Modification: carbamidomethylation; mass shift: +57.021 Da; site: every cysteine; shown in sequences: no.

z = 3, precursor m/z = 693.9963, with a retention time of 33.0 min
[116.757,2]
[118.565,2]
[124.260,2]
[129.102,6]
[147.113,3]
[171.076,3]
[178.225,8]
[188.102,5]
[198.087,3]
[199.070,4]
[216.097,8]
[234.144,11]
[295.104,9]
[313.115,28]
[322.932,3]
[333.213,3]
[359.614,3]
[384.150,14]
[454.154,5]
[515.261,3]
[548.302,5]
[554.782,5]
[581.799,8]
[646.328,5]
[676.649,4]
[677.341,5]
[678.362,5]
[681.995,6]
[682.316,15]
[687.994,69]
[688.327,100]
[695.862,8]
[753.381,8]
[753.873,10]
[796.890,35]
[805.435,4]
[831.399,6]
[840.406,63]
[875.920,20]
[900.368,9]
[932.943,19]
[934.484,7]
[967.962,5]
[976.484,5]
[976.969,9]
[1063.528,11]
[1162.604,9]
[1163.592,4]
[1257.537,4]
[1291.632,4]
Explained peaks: 147.113 -> y1 +K; 234.144 -> y2 +S; 333.213 -> y3 +V; 548.302 -> y5 +TN; 677.341 -> y6 +E; 805.435 -> y7 +K; 934.484 -> y8 +E; 1063.528 -> y9 +E; 1162.604 -> y10 +V; 581.799 -> y10++; 1291.632 -> y11 +E; 646.328 -> y11++; 695.862 -> y12++ +V; 753.381 -> y13++ +D; 796.890 -> y14++ +S; 840.406 -> y15++ +S; 875.920 -> y16++ +A; 932.943 -> y17++ +N; 216.097 -> b2 +QS; 129.102 -> y1-H2O; 831.399 -> y15-H2O++; 967.962 -> y18-NH3++; 198.087 -> b2-H2O; 199.070 -> b2-NH3; 313.115 -> b3-NH3; 384.150 -> b4-NH3; 900.368 -> b9-H2O; 1257.537 -> b12-H2O; 188.102 -> a2; 687.994 -> precursor-H2O+++; 688.327 -> precursor-NH3+++
Best match: QSNASSDVEVEEKETNVSK
Confidence in the match: confident
Modified residues: none | Formula: C83H138N24O38 | Monoisotopic mass: 2078.9604 Da | Backbone bonds with an ion: 16 of 18 | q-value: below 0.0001 | Protein match: PC4 and SFRS1-interacting protein (Psip1, Q99JF8) | Residues: 101-119 | Neutral mass: 2078.967 Da

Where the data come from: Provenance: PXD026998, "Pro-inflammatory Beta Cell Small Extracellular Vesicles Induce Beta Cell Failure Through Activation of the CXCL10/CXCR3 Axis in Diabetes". The sample under study is from Mus musculus. Conditions of this sample: strain: MIN6; material: small extracellular vesicles from beta cells; treatment: pro-inflammatory cytokines. The digest was prepared with trypsin. Spectra from Orbitrap Fusion Lumos, fragmentation method HCD.